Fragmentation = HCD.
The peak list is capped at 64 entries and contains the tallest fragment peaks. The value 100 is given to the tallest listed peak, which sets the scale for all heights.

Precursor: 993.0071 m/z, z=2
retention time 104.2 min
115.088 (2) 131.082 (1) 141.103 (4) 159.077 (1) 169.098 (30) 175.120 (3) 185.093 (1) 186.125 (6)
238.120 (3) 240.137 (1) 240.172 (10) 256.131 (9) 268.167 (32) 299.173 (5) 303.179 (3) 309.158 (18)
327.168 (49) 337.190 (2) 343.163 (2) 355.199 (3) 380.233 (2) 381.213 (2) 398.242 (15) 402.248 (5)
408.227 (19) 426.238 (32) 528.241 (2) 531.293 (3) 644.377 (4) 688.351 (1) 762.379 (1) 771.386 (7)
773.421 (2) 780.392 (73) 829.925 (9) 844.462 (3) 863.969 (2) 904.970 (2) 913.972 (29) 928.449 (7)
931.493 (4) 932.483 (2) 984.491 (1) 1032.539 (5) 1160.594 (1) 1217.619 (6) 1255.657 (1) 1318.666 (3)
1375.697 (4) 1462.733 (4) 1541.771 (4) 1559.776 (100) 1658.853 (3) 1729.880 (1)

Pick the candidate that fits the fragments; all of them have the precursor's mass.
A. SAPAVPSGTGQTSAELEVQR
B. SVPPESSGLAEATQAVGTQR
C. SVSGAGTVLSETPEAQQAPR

Candidate A.

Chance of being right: 99%
Ions assigned: 1559.776 y15 | 780.392 y15^2 | 327.168 b4 | 426.238 b5 | 268.167 internal PAV | 169.098 internal AP | 913.972 y18^2 | 408.227 b5-H2O | 309.158 b4-H2O | 398.242 a5 | 256.131 b3 | 829.925 y16^2 | 771.386 y15-H2O^2 | 1217.619 y11 | 299.173 a4 | 1032.539 y9 | 402.248 y3 | 931.493 y8 | 1375.697 y13 | 141.103 internal AP-CO | 1462.733 y14 | 644.377 y5 | 1541.771 y15-H2O | 531.293 y4 | 175.120 y1 | 1318.666 y12 | 238.120 b3-H2O | 303.179 y2 | 355.199 internal AVPS | 844.462 y7 | 1658.853 y16 | 773.421 y6 | 904.970 y18-H2O^2 | 528.241 internal PSGTGQ | 343.163 internal PSGT | 1160.594 y10 | 240.137 internal APA | 984.491 p-NH3^2 | 688.351 y13^2 | 159.077 b2 | 185.093 internal PS | 131.082 a2 | 1729.880 y17